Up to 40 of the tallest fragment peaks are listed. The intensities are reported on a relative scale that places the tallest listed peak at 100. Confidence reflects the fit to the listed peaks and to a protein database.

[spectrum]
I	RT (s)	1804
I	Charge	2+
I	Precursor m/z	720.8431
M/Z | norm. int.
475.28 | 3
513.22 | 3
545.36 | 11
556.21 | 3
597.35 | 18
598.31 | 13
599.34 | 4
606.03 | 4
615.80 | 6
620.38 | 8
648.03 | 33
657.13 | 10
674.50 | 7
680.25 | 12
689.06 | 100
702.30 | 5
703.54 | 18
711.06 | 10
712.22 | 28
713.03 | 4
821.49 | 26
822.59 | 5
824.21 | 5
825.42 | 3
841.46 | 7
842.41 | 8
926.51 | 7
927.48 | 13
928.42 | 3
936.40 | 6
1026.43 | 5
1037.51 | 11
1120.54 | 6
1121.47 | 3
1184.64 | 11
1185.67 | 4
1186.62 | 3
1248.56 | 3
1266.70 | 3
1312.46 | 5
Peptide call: KQM[+15.9949]TDFENE[+14.0157]LR
Est. probability: 75%
Close rivals: KQM[+15.9949]TDFE[+14.0157]NELR (confidence 5%)
Observed mass: 1439.672 Da
What each peak is for the leading candidate:
- 545.36: y4
- 620.38: b5
- 648.03: y10-H2O++
- 657.13: y10++
- 674.50: y5
- 712.22: p-H2O++
- 821.49: y6
- 822.59: y6 13C
- 936.40: y7
- 1037.51: y8
- 1184.64: y9
- 1185.67: y9 13C
- 1248.56: b10-H2O
- 1266.70: b10
- 1312.46: y10

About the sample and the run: The origin of the sample is Verticillium longisporum. Conditions of this sample: strain: Vl43; material: culture supernatant (exoproteome); medium: simulated xylem medium; time: 4 days in test medium after 4 days pre-culture. The proteins underwent trypsin digestion. Spectra were recorded on LTQ Orbitrap Velos using CID fragmentation. Fragment masses are of low resolution, good to about 0.5 m/z.